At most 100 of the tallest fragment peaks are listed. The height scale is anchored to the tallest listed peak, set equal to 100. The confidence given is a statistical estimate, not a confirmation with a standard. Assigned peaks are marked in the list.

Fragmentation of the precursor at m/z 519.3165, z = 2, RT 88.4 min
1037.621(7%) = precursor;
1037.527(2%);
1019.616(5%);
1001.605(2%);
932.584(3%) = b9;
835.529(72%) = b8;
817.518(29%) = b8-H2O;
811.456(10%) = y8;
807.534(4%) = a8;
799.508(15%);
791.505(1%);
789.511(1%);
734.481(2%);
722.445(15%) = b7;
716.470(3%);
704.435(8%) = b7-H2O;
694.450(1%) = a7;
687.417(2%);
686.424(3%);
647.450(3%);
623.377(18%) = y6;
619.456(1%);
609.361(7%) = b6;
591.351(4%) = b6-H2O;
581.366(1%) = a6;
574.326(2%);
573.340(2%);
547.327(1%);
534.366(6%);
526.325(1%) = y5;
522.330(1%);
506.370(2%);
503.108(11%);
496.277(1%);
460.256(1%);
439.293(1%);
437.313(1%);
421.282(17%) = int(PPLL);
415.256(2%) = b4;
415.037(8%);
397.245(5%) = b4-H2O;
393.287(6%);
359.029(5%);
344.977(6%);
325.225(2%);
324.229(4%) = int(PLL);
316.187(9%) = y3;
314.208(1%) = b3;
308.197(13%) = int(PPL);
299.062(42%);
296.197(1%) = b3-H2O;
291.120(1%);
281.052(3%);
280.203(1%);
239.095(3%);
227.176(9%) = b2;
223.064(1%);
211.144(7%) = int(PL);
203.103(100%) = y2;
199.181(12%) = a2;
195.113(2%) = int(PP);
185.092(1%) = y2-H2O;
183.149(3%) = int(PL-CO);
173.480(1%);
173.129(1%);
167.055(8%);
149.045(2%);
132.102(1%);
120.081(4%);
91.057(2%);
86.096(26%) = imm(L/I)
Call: LLSTPPLLPS - 0.99
Chemical formula: C49H84N10O14 | Theoretical neutral mass: 1036.6168 Da | Error: +1.5 ppm | Explained intensity: 70% | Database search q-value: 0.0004 | From protein: Podocalyxin (PODXL, O00592) | Protein's organism: Homo sapiens | Precursor neutral mass: 1036.618 Da | Stretches of unproven order: none

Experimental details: The sample was obtained from Homo sapiens. Sample details: run type: fraction series; strain: SK-N-MC expressing HLA-A*02:01; material: cells; health: Ewing sarcoma; treatment: untreated; extract: HLA class I peptides (bb7.2 immunoprecipitation); fraction: 5. The experiment did not involve protease digestion of the sample. MS used: Orbitrap Fusion.